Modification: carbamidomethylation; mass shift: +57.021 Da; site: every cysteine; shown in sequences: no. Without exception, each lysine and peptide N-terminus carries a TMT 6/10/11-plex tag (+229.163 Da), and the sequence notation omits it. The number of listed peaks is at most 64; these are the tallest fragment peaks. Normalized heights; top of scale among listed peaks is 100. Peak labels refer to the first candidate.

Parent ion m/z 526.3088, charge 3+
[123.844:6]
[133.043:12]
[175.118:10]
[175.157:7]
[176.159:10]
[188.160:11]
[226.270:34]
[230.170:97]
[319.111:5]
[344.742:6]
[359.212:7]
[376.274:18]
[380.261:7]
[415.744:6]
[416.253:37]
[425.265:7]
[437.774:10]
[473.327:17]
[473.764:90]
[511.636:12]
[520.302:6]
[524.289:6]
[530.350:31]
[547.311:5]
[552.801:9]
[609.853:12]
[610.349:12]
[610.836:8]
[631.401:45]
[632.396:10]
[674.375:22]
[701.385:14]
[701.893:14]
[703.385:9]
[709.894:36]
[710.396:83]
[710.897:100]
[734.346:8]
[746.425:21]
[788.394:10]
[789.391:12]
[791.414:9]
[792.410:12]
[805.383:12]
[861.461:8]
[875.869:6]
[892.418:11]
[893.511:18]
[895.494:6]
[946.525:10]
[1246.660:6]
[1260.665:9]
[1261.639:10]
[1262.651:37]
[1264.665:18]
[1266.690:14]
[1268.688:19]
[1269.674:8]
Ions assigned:
intact tag 230.17
b_4^2 473.76
y_4 631.40
b_3^2 416.25
y_3 530.35
y_5 746.43
y_1 376.27
y_2 473.33
y_7^2 609.85
b_4 946.53
b_6^2 552.80
y_6 861.46
b_1 359.21
b_5^2 524.29
prec-H2O^3 520.30
Peptide candidates:
- EKDDTGPK (prob. 0.99)
Precursor mass error: -2.0 ppm; Cleavages seen: 7 of 7; Protein: RNA-binding motif protein, X-linked 2 (RBMX2, Q9Y388); Protein positions: 196-203; Measured neutral mass: 1575.905 Da

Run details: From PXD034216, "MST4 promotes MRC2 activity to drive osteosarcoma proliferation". Sample: Homo sapiens. The proteins were cleaved with trypsin. Acquisition: HCD on Orbitrap Fusion.